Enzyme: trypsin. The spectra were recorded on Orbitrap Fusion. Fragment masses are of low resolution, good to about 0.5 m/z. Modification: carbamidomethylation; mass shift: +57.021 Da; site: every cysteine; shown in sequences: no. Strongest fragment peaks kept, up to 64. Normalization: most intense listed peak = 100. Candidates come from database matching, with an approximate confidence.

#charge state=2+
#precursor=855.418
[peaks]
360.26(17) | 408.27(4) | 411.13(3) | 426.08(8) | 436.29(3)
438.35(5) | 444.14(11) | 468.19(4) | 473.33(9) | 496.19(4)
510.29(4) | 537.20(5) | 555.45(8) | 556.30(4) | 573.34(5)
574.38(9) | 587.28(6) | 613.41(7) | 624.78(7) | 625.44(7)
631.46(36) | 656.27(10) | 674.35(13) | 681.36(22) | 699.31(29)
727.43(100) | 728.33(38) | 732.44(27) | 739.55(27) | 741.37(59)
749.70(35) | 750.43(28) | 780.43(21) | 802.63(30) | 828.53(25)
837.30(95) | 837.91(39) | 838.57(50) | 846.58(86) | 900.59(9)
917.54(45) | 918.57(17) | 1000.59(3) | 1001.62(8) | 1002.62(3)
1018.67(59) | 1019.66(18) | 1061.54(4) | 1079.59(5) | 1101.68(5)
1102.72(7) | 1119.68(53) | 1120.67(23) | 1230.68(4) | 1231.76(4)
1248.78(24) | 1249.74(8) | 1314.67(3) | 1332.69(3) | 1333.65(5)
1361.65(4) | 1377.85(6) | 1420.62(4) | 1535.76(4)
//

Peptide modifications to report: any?
Modifications to report: none.

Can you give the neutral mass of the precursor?
A neutral mass of 1708.821 Da follows from (m/z − 1.00728) × 2.

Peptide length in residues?
A total of 17 residues.

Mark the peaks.
360.26 y(3), 473.33 y(4), 574.38 y(5), 631.46 y(6), 732.44 y(7), 917.54 y(9), 1018.67 y(10), 1119.68 y(11), 1248.78 y(12), 1377.85 y(13), 1079.59 b(11), 1535.76 b(16), 613.41 y(6)-H2O, 828.53 y(8)-H2O, 900.59 y(9)-NH3, 1000.59 y(10)-H2O, 1001.62 y(10)-NH3, 1101.68 y(11)-H2O, 1102.72 y(11)-NH3, 1230.68 y(12)-H2O, 1231.76 y(12)-NH3, 444.14 b(5)-H2O, 573.34 b(6)-H2O, 674.35 b(7)-H2O, 1061.54 b(11)-H2O, 1332.69 b(14)-H2O, 1333.65 b(14)-NH3, 918.57 y(9) 13C, 1002.62 y(10)-NH3 13C, 1019.66 y(10) 13C, 1120.67 y(11) 13C, 1249.74 y(12) 13C

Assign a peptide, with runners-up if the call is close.
SGSTEETTANTGTIGKR
How sure: 0.99

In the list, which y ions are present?
y3, y4, y5, y6, y7, y9, y10, y11, y12 and y13.